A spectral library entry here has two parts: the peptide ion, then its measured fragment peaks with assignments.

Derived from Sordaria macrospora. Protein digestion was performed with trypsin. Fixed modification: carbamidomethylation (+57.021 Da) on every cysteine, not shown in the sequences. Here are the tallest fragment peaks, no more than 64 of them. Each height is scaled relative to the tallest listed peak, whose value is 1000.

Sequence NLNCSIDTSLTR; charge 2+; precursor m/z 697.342
x:120.080 h:26 | x:129.102 h:30
x:132.077 h:113 | x:133.043 h:19 id:imm(C(cam))
x:141.103 h:23 | x:155.118 h:116
x:173.129 h:85 | x:175.119 h:77 id:y1
x:183.113 h:164 | x:196.562 h:44
x:200.140 h:897 id:a2 | x:201.123 h:108
x:211.108 h:46 id:b2-NH3 | x:215.139 h:18 id:internal LT
x:219.116 h:62 | x:228.134 h:458 id:b2
x:255.206 h:46 | x:259.140 h:19 id:y2-NH3
x:270.144 h:29 | x:275.081 h:127 id:internal NC
x:276.166 h:101 id:y2 | x:284.160 h:59
x:297.159 h:20 | x:307.142 h:24
x:308.124 h:26 | x:325.151 h:85 id:b3-NH3
x:342.177 h:79 id:b3 | x:344.102 h:28
x:359.204 h:23 | x:371.194 h:24
x:375.222 h:19 | x:385.206 h:24
x:389.253 h:33 id:y3 | x:457.186 h:18
x:462.252 h:53 | x:476.282 h:141 id:y4
x:502.206 h:23 id:b4 | x:549.284 h:24
x:577.331 h:388 id:y5 | x:650.345 h:121
x:692.357 h:606 id:y6 | x:779.380 h:211
x:805.444 h:379 id:y7 | x:826.388 h:20
x:843.799 h:19 | x:844.467 h:29
x:845.476 h:61 | x:846.403 h:20
x:874.462 h:35 id:y8-H2O | x:892.471 h:1000 id:y8
x:917.447 h:23 | x:943.470 h:19
x:953.474 h:23 | x:966.700 h:20
x:1005.547 h:127 | x:1034.477 h:68
x:1052.512 h:576 id:y9 | x:1106.580 h:34
x:1149.519 h:141 id:y10-NH3 | x:1166.547 h:763 id:y10
x:1177.513 h:36 | x:1193.621 h:167
x:1289.605 h:114 | x:1294.649 h:32
Chance of being right: 99%

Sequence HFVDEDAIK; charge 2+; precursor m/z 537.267
x:83.060 h:10 | x:84.081 h:140 id:imm(K-NH3)
x:86.097 h:390 id:imm(L/I) | x:88.040 h:14 id:imm(D)
x:91.073 h:10 | x:102.055 h:10 id:imm(E)
x:110.072 h:1000 id:imm(H) | x:120.081 h:42 id:imm(F)
x:126.478 h:18 | x:129.102 h:219 id:y1-H2O
x:130.086 h:274 id:y1-NH3 | x:138.066 h:83
x:147.113 h:472 id:y1 | x:197.938 h:21
x:212.118 h:46 | x:219.149 h:26 id:internal FV-CO
x:240.112 h:18 | x:242.186 h:11 id:y2-H2O
x:247.144 h:11 id:internal FV | x:257.139 h:455 id:a2
x:260.196 h:112 id:y2 | x:268.108 h:13
x:285.134 h:517 id:b2 | x:316.114 h:36 id:internal EDA
x:331.234 h:142 id:y3 | x:360.103 h:28 id:internal DED
x:362.166 h:16 | x:366.191 h:111 id:b3-H2O
x:384.201 h:82 id:b3 | x:431.141 h:131 id:internal DEDA
x:446.261 h:58 id:y4 | x:455.225 h:24
x:459.170 h:13 id:internal VDED | x:473.235 h:53
x:499.229 h:96 id:b4 | x:502.218 h:16
x:530.210 h:72 | x:544.226 h:41
x:575.302 h:117 id:y5 | x:578.210 h:13
x:606.239 h:14 | x:628.273 h:72 id:b5
x:649.284 h:11 | x:677.272 h:61
x:690.327 h:113 id:y6 | x:691.300 h:13
x:715.273 h:23 | x:725.288 h:50 id:b6-H2O
x:743.297 h:288 id:b6 | x:786.340 h:98 id:a7
x:789.241 h:13 | x:789.394 h:415 id:y7
x:796.321 h:41 id:b7-H2O | x:814.334 h:399 id:b7
x:819.713 h:12 | x:899.431 h:27
x:927.425 h:75 id:b8 | x:936.466 h:287 id:y8
Chance of being right: 99%